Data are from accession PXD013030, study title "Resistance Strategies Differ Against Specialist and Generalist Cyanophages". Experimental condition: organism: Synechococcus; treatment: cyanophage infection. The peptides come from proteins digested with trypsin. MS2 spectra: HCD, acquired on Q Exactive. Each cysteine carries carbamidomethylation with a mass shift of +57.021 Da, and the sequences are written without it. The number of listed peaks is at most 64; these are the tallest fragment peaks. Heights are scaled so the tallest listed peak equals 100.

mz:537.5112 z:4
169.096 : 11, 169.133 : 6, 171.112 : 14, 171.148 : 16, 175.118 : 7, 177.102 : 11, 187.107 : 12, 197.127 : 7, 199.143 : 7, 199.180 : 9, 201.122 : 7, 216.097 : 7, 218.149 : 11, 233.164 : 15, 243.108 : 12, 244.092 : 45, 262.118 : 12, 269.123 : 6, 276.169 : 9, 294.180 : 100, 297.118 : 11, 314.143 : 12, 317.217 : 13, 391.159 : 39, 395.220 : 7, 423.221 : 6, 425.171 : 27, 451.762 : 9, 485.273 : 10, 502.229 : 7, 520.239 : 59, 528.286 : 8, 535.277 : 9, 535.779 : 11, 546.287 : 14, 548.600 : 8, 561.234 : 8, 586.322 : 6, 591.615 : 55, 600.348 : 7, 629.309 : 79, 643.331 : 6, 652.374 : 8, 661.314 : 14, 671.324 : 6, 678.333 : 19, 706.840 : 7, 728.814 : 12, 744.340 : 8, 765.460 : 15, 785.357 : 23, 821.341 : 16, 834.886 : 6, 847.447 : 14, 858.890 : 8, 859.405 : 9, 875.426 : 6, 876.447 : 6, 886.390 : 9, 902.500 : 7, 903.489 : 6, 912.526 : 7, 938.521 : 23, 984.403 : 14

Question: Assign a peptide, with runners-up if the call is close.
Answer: GGFIERPVAVHYCN[Deamidated]GGDVAK
Confidence: 0.99

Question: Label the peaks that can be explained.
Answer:
201.122: y2-17
218.149: y2
262.118: b3
317.217: y3
546.287: y6
548.600: y15^3
561.234: y10^2
591.615: y16^3
629.309: y17^3
661.314: y7
678.333: y18^3
821.341: y8
984.403: y9

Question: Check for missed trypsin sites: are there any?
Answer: The peptide contains none.